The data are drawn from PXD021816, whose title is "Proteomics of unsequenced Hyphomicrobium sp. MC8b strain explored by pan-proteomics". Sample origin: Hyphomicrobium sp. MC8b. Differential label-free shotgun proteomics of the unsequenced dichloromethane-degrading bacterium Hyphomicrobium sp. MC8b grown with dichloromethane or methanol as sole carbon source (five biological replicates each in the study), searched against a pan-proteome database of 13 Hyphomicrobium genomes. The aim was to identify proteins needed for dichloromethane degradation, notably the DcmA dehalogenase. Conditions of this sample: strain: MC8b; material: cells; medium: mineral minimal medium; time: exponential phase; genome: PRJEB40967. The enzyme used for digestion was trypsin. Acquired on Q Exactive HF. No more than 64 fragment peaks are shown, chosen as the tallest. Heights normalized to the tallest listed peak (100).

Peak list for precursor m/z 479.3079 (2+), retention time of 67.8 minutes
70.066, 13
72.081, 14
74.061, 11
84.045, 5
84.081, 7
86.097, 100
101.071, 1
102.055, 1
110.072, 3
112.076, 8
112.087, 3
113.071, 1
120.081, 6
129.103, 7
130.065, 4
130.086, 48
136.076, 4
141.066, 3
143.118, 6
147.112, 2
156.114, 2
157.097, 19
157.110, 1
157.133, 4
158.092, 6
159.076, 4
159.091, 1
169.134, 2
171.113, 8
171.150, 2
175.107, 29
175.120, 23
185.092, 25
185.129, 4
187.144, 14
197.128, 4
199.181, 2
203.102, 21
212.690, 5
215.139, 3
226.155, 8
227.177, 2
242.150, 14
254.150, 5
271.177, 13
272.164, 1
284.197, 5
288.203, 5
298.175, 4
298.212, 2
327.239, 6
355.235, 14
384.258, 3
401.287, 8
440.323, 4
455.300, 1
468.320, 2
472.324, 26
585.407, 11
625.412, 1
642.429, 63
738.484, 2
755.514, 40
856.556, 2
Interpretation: TTLGLAILR - possible, 50%; else TTLGLALLR - possible, 50%
These differ only by I and L, which have the same mass.
Precursor neutral mass: 956.601 Da
Identified fragments (best match):
74.061 a1
86.097 Imm-L/I
112.087 Imm-R-NH3
143.118 internal LG-CO
157.110 y1-H2O
157.133 internal LA-CO
158.092 y1-NH3
171.113 internal LG
175.107 a2
175.120 y1
185.092 b2-H2O
185.129 internal LA
187.144 internal TL-CO
197.128 internal TL-H2O
199.181 internal IL-CO
203.102 b2
215.139 internal TL
227.177 internal IL
242.150 internal GLA
271.177 y2-NH3
284.197 internal LGL
288.203 y2
298.175 b3-H2O
298.212 internal LAI
355.235 internal LGLA
384.258 y3-NH3
401.287 y3
455.300 y4-NH3
472.324 y4
585.407 y5
642.429 y6
738.484 y7-NH3
755.514 y7
856.556 y8